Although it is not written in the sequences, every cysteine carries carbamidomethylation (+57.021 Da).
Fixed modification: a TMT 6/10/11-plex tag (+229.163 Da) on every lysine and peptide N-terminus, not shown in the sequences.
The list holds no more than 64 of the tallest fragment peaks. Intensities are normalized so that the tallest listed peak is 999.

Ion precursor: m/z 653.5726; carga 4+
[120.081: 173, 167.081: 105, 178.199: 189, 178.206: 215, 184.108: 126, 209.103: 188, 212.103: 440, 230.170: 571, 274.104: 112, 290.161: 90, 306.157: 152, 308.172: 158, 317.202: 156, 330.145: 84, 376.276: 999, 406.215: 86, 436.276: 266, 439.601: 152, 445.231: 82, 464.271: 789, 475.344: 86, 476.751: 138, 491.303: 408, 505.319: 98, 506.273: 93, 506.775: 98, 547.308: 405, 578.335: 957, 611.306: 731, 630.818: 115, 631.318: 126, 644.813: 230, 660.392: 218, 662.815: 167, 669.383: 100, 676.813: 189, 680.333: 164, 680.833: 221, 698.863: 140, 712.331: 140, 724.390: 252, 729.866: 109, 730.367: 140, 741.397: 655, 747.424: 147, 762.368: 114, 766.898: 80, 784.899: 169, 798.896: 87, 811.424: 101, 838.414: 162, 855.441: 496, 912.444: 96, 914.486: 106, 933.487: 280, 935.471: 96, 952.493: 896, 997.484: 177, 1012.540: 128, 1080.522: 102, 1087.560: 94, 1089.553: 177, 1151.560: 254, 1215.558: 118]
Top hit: SFM(+15.99)ISADM(+15.99)AHAVHPNYSDK 99%
PTMs: oxidation on M3 and oxidation on M8 | Chemical formula: C108[13C]8H177N27[15N]2O35S2 | Precursor error: +0.0 ppm | Bond coverage: 16 of 18 | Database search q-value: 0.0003 | Residues the ladder does not order: A6-D7, M8-A9
Assigned peaks:
120.08,Imm-F
184.11,internal-PN-CO
209.10,internal-AH
212.10,internal-PN
230.17,cleaved tag
274.10,internal-SAD
308.17,internal-HAV
317.20,b1
376.28,y1
436.28,a2
445.23,internal-HAVH
464.27,b2
476.75,y6++
491.30,y2
547.31,b3-CH4SO
578.34,y3
611.31,b3
660.39,b4-CH4SO
676.81,b10++
698.86,y10++
712.33,b11++
724.39,b4
741.40,y4
747.42,b5-CH4SO
798.90,y12-H2O++
811.42,b5
838.41,y5-NH3
855.44,y5
933.49,b7-CH4SO
935.47,y6-NH3
952.49,y6
997.48,b7
1080.52,b8-CH4SO
1089.55,y7
1151.56,b9-CH4SO
1215.56,b9

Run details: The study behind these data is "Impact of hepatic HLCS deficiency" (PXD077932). Sample organism: Mus musculus. Conditions of this sample: run type: fraction series; material: liver; genotype: Hlcs floxed; time: 24 h fasted; tmt mix: eGFP-injected control and iCre-injected Hlcs liver knockout; fraction: 3. The sample was digested using trypsin. Spectra from Orbitrap Fusion Lumos, fragmentation method HCD.